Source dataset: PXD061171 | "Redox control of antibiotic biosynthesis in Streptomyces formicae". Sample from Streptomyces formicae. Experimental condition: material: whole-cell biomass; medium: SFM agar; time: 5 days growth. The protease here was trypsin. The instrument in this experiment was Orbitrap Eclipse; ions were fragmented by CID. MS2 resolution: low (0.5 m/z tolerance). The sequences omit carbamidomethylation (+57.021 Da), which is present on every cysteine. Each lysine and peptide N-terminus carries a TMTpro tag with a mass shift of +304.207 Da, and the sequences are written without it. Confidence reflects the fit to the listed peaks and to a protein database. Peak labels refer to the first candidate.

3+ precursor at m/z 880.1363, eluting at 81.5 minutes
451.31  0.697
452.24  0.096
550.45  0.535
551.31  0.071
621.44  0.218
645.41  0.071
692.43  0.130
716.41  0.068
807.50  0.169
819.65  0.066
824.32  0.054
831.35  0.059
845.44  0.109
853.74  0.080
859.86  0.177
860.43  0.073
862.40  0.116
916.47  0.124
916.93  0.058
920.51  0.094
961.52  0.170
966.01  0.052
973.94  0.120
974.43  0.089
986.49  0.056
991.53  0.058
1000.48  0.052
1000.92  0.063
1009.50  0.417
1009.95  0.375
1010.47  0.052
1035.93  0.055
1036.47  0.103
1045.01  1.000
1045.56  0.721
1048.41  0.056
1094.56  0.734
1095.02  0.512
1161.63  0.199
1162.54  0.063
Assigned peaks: [(451.31, "y1"), (452.24, "y1 13C"), (550.45, "y2"), (551.31, "y2 13C"), (621.44, "y3"), (645.41, "b4"), (692.43, "y4"), (716.41, "b5"), (807.50, "y5"), (824.32, "b15++"), (859.86, "b16++"), (916.47, "b17++"), (920.51, "y6"), (961.52, "b7"), (973.94, "b18++"), (991.53, "y7"), (1000.48, "b19-H2O++"), (1009.50, "b19++"), (1035.93, "b20-H2O++"), (1045.01, "b20++"), (1048.41, "b8"), (1094.56, "b21++"), (1161.63, "b9"), (1162.54, "b9 13C")]
Call: GPSVANMSLGGGADEALDAAVK
Chance of being right: 0.99
Modifications: only the fixed ones; Chemical formula: C100[13C]14H190N26[15N]4O38S; Precursor mass error: -2.2 ppm; Explained intensity: 68%; Bonds covered: 12 of 21; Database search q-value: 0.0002; Protein match: Alkaline serine exoprotease A (KY5_6331, A0A291QHZ8); Position in protein: 247-268; Taxon: Streptomyces formicae; Measured neutral mass: 2637.387 Da